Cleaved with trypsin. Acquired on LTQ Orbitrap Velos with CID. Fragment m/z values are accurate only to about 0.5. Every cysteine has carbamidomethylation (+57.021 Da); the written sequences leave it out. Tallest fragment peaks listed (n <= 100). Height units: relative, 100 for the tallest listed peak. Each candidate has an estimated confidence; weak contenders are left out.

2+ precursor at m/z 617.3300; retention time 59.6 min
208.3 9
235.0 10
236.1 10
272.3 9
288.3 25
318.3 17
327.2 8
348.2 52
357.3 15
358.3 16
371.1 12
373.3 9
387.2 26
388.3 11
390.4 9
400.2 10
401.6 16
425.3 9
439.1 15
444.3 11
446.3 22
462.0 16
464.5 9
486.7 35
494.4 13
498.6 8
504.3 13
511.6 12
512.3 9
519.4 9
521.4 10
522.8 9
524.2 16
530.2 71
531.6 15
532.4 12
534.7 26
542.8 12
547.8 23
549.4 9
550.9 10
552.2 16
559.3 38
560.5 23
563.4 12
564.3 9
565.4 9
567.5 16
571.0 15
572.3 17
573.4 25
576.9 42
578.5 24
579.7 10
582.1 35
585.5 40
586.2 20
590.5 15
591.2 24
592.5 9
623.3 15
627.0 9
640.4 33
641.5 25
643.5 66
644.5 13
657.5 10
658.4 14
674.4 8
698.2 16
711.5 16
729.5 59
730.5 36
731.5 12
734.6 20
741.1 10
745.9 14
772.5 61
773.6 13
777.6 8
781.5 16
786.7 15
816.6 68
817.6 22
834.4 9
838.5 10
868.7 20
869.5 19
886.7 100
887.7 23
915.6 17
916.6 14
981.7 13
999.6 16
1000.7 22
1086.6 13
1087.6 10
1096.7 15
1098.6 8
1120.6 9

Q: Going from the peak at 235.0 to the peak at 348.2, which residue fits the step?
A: For a gap of 113.2, the match is leucine or isoleucine (L/I), with residue mass 113.1.

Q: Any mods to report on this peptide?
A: Yes, namely oxidation on M1.

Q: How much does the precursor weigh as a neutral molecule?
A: Take the m/z, subtract 1.00728, multiply what remains by 2, and you get 1232.645 Da.

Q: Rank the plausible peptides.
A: M(ox)SLNELEILR
How sure: 99%

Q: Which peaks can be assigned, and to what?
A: 235.0 is b2, 288.3 is y2, 348.2 is b3, 512.3 is y4-H2O, 530.2 is y4, 591.2 is b5, 643.5 is y5, 644.5 is y5 M+1, 772.5 is y6, 773.6 is y6 M+1, 886.7 is y7, 887.7 is y7 M+1, 999.6 is y8, 1086.6 is y9, 1087.6 is y9 M+1